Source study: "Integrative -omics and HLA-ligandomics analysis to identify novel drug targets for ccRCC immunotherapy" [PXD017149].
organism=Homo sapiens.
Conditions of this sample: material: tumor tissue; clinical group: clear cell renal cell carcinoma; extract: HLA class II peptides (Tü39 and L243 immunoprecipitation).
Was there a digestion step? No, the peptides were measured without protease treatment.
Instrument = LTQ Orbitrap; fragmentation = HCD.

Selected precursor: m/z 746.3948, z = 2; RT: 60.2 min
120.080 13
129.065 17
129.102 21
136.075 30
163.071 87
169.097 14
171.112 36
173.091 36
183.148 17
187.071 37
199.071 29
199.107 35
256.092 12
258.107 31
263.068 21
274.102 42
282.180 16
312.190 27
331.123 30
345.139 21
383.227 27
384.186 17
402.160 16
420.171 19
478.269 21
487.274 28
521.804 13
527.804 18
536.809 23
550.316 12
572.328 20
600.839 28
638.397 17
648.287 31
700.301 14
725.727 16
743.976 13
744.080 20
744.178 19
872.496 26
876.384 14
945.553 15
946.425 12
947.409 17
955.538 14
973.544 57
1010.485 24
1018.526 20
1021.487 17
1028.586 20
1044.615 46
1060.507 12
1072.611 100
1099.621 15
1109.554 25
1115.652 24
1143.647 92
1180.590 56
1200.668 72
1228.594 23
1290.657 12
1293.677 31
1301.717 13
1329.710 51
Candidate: TPIAVRFSTVAGESG (prob. 99%)
Modifications: none
Elemental formula: C65H106N18O22
Intensity explained: 72%
Bonds covered: 11 of 14
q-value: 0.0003
Neutral mass: 1490.775 Da
Order not fixed by the main ion series: T1-P2, F7-S8, S14-G15
Peak assignments:
ion	m/z
y2	163.071
y5	420.171
y10	1010.485
y11	1109.554
y12	1180.590
y13	1293.677
b2	199.107
b3	312.190
b4	383.227
b6	638.397
b8	872.496
b9	973.544
b9^2	487.274
b10	1072.611
b10^2	536.809
b11	1143.647
b11^2	572.328
b12	1200.668
b12^2	600.839
b13	1329.710
y3-18	274.102
y4-18	331.123
y5-18	402.160
b9-18	955.538
b9-18^2	478.269
b10-18^2	527.804
a2	171.112
a9	945.553
a10	1044.615
a11	1115.652
a13	1301.717
AG internal	129.065
GE internal	187.071
AGE internal	258.107
PIA internal	282.180
AGES internal	345.139
Imm-F	120.080